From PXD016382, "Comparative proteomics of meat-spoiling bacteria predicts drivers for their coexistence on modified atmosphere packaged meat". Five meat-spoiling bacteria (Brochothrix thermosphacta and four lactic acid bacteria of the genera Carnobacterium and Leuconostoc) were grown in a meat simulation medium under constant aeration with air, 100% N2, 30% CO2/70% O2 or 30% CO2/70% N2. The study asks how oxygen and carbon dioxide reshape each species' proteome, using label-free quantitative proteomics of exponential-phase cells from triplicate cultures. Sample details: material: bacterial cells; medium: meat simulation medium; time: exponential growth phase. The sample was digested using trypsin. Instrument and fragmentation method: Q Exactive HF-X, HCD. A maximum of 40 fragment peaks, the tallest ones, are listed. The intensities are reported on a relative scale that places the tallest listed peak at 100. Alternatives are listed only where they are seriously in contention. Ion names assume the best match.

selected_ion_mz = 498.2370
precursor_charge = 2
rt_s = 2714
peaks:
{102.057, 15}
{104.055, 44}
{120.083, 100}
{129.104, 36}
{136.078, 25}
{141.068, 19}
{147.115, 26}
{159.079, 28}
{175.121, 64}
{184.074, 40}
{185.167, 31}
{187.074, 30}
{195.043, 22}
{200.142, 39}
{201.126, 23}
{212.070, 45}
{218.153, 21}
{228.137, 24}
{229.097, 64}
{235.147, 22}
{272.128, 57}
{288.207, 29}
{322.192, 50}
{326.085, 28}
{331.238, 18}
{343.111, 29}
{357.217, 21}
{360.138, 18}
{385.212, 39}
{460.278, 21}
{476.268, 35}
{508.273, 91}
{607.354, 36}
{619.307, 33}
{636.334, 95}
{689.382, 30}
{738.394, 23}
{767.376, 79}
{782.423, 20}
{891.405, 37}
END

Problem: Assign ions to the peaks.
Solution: y1 (175.121); y2 (322.192); y3 (508.273); y4 (636.334); y5 (767.376); b2 (229.097); b3 (360.138); y4-NH3 (619.307); b2-NH3 (212.070); b3-NH3 (343.111); imm. M (104.055); imm. F (120.083)

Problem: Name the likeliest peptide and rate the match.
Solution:
- NNMQWFR [99%]

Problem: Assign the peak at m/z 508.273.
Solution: The peak at m/z 508.273 belongs to y3, i.e. the last 3 residues (WFR), charge 1+.

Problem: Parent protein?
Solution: Aldehyde-alcohol dehydrogenase (adhE, A0AAW9JXB7, Carnobacterium maltaromaticum), residues 460 to 466.